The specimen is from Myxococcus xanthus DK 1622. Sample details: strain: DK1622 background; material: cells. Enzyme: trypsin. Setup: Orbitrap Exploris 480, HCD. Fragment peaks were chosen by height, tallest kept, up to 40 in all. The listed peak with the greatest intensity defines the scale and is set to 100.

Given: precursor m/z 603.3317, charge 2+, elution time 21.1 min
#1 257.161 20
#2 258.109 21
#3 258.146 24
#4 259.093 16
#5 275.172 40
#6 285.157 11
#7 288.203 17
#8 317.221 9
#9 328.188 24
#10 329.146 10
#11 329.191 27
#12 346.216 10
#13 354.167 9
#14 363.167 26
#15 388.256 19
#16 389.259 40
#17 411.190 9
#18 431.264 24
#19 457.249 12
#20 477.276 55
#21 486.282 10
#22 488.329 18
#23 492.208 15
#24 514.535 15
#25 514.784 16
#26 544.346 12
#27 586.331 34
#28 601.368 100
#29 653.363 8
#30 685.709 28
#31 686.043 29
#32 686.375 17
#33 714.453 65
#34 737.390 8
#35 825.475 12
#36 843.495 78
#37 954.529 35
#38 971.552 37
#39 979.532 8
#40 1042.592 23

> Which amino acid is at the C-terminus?
Residue: lysine (K).

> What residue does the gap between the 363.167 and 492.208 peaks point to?
Between the peaks lies a gap of 129.041, matching glutamate (E), for which the residue mass is 129.043.

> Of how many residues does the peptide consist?
A total of 11 residues.

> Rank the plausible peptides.
* YAQELGLNVAK (firm, 99%)

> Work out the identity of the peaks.
317.221 [y3], 431.264 [y4], 544.346 [y5], 601.368 [y6], 714.453 [y7], 843.495 [y8], 971.552 [y9], 486.282 [y9(2+)], 1042.592 [y10], 363.167 [b3], 492.208 [b4], 954.529 [y9-NH3], 477.276 [y9-H2O(2+)], 258.109 [internal QE], 285.157 [internal GLN], 329.146 [internal AQE]

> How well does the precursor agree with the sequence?
Calculation gives m/z 603.3299, hence an error of +3.0 ppm.

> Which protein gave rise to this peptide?
DSBA-like thioredoxin domain protein (MXAN_3206, Q1D7G6), residues 262 to 272.

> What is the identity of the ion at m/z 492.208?
m/z 492.208, ion b4, the first 4 residues (YAQE), charge 1+.